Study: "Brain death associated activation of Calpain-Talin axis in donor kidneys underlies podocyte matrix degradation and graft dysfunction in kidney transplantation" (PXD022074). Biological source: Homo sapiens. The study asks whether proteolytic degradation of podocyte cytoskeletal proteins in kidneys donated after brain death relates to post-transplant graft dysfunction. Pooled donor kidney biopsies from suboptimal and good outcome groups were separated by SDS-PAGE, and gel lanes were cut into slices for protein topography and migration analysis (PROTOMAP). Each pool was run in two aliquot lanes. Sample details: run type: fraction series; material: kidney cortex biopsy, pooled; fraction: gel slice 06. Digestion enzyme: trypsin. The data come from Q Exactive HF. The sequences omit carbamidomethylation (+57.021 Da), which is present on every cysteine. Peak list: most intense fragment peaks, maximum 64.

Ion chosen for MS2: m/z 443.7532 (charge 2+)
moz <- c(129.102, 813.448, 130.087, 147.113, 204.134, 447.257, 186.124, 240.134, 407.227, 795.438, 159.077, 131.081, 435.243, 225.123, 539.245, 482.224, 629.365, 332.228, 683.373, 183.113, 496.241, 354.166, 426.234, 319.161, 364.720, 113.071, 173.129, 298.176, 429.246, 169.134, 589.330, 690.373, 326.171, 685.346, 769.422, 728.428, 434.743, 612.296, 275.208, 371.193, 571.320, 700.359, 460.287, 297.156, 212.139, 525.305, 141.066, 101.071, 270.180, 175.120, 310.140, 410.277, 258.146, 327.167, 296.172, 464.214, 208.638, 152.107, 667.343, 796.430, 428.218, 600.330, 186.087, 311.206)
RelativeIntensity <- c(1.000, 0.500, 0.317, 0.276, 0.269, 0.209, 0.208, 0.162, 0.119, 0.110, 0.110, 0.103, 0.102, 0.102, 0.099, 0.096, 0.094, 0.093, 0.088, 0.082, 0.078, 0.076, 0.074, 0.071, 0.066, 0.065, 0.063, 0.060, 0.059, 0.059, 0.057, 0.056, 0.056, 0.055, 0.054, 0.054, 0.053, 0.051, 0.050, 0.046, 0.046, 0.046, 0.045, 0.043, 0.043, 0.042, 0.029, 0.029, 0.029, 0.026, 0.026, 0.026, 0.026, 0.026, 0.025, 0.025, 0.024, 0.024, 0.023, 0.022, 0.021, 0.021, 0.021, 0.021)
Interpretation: KEEQPKK - 35%
Peaks accounted for:
- 101.071: imm Q
- 129.102: y1-18
- 130.087: y1-17
- 147.113: y1
- 240.134: b2-18
- 258.146: b2
- 275.208: y2
- 371.193: y6-17(2+)
- 434.743: precursor-18(2+)
- 435.243: precursor-17(2+)
- 612.296: b5
- 629.365: y5